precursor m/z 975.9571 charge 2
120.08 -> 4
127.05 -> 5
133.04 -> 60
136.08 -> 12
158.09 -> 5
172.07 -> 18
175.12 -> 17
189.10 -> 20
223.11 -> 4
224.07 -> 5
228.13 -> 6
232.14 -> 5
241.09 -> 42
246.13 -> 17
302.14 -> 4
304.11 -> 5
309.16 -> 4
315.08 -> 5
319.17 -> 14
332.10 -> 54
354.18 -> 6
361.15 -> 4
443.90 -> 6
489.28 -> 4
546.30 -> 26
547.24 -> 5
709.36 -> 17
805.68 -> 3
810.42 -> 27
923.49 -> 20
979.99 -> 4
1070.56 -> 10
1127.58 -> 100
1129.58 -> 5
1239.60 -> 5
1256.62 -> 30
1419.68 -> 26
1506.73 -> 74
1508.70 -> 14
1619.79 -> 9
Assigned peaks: {"y1": 175.12, "y2": 232.14, "y3": 319.17, "y5": 489.28, "y6": 546.30, "y7": 709.36, "y8": 810.42, "y9": 923.49, "y10": 1070.56, "y11": 1127.58, "y12": 1256.62, "y13": 1419.68, "y14": 1506.73, "y15": 1619.79, "b2": 172.07, "b3": 332.10, "y1-NH3": 158.09, "y3-NH3": 302.14, "y12-NH3": 1239.60, "b3-NH3": 315.08, "a3": 304.11, "int. GGL": 228.13, "int. C[+57.0215]IS": 361.15, "F immonium": 120.08, "C(cam) immonium": 133.04, "Y immonium": 136.08}
Putative IDs:
1. GNC[+57.0215]ISYEGFITYGGLSGR (0.99)
PTMs: carbamidomethylation on C3
Error: +2.8 ppm
Intensity explained: 80%
Bonds covered: 15 of 17

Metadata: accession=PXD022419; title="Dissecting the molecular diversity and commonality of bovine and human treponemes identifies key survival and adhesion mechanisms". The sample: material: cell pellet. The proteins were cleaved with trypsin. The mass spectrometer was Q Exactive.